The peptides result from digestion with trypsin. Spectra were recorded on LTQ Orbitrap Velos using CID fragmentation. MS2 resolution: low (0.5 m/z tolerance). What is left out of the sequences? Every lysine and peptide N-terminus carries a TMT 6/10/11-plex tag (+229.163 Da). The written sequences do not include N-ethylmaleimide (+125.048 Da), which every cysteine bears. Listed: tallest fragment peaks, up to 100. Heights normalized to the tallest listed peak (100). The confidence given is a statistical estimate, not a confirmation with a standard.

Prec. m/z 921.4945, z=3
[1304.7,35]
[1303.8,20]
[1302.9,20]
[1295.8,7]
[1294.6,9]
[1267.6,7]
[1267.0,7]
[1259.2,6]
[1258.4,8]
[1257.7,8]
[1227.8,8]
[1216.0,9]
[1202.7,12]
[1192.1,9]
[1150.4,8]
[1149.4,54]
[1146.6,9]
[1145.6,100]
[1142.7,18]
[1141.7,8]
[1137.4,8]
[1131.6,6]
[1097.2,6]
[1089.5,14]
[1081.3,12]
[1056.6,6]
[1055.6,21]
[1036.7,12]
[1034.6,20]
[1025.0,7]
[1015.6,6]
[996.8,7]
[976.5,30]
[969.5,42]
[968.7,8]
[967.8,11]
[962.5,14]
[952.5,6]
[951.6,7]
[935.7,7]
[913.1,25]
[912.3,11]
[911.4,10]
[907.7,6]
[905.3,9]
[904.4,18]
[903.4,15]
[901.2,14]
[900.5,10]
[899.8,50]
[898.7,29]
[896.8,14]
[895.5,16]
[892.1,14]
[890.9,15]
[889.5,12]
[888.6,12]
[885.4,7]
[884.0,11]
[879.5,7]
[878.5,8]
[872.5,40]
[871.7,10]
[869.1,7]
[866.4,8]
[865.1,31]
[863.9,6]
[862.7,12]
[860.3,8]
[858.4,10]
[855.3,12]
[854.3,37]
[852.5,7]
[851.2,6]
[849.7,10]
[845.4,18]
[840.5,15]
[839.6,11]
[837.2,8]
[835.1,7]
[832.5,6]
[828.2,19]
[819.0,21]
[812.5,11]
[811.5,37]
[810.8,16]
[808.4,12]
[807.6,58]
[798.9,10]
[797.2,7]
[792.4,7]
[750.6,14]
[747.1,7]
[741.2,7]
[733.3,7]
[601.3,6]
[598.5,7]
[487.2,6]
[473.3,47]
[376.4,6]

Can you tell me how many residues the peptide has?
It has 18 residues.

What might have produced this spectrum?
ENPYGEDDNKSPFPLQPK - 99%

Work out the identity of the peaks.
[(376.4, "y1"), (473.3, "y2"), (601.3, "y3"), (733.3, "b4"), (750.6, "y9++"), (807.6, "y10++"), (810.8, "b10++"), (811.5, "y5"), (812.5, "y5 isotope"), (854.3, "b11++"), (865.1, "y11++"), (903.4, "b12++"), (976.5, "b13++"), (1015.6, "y14++"), (1025.0, "b14++"), (1034.6, "b7"), (1055.6, "y7"), (1056.6, "y7 isotope"), (1097.2, "y15++"), (1131.6, "b8-H2O"), (1142.7, "y8"), (1145.6, "y16++ or b16++"), (1149.4, "b8"), (1150.4, "b8 isotope"), (1202.7, "y17++")]